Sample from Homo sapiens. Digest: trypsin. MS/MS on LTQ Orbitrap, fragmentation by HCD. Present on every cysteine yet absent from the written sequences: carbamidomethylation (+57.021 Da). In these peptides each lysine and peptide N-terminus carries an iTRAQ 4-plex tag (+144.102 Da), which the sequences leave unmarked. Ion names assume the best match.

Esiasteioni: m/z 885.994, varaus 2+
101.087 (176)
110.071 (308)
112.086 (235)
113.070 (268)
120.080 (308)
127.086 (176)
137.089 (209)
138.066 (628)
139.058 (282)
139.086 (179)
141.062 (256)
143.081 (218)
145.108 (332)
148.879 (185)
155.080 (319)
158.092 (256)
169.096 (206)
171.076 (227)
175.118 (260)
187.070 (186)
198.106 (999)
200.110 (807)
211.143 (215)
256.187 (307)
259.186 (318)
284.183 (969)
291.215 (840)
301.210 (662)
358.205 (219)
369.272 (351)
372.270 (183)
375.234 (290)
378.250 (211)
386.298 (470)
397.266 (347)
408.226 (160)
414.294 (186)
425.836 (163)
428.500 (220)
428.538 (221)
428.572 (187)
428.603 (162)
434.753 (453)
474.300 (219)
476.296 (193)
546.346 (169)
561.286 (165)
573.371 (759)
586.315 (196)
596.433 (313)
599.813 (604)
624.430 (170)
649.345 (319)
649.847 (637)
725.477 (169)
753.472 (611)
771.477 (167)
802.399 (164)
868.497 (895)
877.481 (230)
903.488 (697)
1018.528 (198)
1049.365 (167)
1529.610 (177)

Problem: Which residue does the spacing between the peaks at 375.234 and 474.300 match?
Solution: For a gap of 99.066, the match is valine (V), with residue mass 99.068.

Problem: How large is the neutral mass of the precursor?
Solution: Mass (neutral) 1769.973 Da, computed as (m/z − 1.00728) × 2.

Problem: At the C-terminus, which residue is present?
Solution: R (arginine).

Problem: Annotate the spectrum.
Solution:
y1 +R: 175.118
y3 +LS: 375.234
y4 +V: 474.300
y5 +V: 573.371
y9: 903.488
b1 +R: 301.210
b2 +I: 414.294
b4 +PI: 624.430
b5 +E: 753.472
b6 +D: 868.497
b10++: 599.813
b11++ +V: 649.345
y1-NH3: 158.092
y3-NH3: 358.205
b2-NH3: 397.266
a2: 386.298
a4: 596.433
a5: 725.477
p-NH3++: 877.481
Imm-R-NH3: 112.086
whole tag: 145.108

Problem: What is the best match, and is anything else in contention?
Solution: RIPIEDGSGEVVLSR (99%)

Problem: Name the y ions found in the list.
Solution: y1, y3, y4, y5 and y9.